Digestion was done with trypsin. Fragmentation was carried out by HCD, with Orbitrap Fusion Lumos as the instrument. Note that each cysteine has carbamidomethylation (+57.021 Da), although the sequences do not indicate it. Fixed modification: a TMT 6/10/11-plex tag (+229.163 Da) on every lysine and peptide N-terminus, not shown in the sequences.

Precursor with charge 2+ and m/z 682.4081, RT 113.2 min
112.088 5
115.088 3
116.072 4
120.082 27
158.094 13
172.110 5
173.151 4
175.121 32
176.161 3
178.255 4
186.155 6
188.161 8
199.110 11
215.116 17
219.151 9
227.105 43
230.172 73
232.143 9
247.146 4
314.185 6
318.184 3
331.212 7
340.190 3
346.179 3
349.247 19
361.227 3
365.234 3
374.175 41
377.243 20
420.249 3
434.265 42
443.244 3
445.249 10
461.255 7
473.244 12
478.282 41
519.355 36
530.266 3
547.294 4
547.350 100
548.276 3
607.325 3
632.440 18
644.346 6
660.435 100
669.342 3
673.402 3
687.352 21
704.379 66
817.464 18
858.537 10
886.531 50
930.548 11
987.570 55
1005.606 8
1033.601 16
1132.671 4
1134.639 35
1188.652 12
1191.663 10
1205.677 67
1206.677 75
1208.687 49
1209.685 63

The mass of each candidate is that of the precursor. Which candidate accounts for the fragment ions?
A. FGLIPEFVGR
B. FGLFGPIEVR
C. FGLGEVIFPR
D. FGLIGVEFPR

A fits best. The b and y ion matches total 16 for A, 7 for B, 7 for C and 10 for D.

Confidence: 0.99
Fragment ions:
imm(R-NH3): 112.09
imm(F): 120.08
y1-NH3: 158.09
y1: 175.12
int(PE-CO): 199.11
y2-NH3: 215.12
int(FV-CO): 219.15
int(PE): 227.11
whole tag: 230.17
y2: 232.14
int(FV): 247.15
y3-NH3: 314.19
y3: 331.21
int(IPE): 340.19
a1: 349.25
int(PEF): 374.18
b1: 377.24
b2: 434.27
y4-NH3: 461.26
int(PEFV): 473.24
y4: 478.28
a3: 519.36
int(PEFVG): 530.27
b3: 547.35
y5: 607.33
a4: 632.44
b4: 660.44
precursor-H2O++: 673.40
y6-NH3: 687.35
y6: 704.38
y7: 817.46
a6: 858.54
b6: 886.53
y8: 930.55
y9: 987.57
a7: 1005.61
b7: 1033.60
b8: 1132.67